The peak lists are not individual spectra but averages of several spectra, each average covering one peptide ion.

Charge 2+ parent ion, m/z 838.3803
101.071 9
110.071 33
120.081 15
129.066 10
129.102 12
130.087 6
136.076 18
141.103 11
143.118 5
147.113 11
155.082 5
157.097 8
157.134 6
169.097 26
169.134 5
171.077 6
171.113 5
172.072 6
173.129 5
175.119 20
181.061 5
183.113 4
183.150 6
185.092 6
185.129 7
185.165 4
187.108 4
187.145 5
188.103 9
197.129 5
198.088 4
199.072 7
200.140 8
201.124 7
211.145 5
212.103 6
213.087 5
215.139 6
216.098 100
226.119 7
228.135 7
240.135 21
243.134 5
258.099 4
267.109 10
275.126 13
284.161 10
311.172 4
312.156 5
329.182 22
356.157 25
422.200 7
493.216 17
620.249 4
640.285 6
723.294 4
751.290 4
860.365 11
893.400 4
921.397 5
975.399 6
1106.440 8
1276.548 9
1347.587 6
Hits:
1. TNLAGLMDGYFHHEA: confident, 99%
Theoretical neutral mass: 1674.7460 Da
Matched intensity: 60%
Cleavages seen: 9 of 14
Protein: Formate acetyltransferase 1 (pflB, P09373)
Location: 684-698
Residues whose order the peaks leave open: T1-N2, G5-L6, G9-Y10, H13-A15
Annotation:
101.071 9 int. AG-CO
110.071 33 Imm-H
120.081 15 Imm-F
129.066 10 int. AG
129.102 12 ?
130.087 6 ?
136.076 18 Imm-Y
141.103 11 ?
143.118 5 int. GL-CO
147.113 11 ?
155.082 5 ?
157.097 8 ?
157.134 6 int. LA-CO
169.097 26 ?
169.134 5 ?
171.077 6 ?
171.113 5 int. GL
172.072 6 ?
173.129 5 ?
175.119 20 ?
181.061 5 ?
183.113 4 ?
183.150 6 ?
185.092 6 ?
185.129 7 int. LA
185.165 4 ?
187.108 4 ?
187.145 5 ?
188.103 9 a2
197.129 5 ?
198.088 4 b2-H2O
199.072 7 b2-NH3
200.140 8 int. NL-CO
201.124 7 ?
211.145 5 ?
212.103 6 ?
213.087 5 ?
215.139 6 ?
216.098 100 b2
226.119 7 ?
228.135 7 int. NL
240.135 21 ?
243.134 5 ?
258.099 4 ?
267.109 10 int. HE
275.126 13 int. HH
284.161 10 ?
311.172 4 b3-H2O
312.156 5 b3-NH3
329.182 22 b3
356.157 25 y3
422.200 7 int. FHH
493.216 17 y4
620.249 4 ?
640.285 6 y5
723.294 4 ?
751.290 4 ?
860.365 11 y7
893.400 4 ?
921.397 5 ?
975.399 6 y8
1106.440 8 y9
1276.548 9 y11
1347.587 6 y12

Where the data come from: The specimen is from Escherichia coli. The technique used to fragment the peptides was HCD.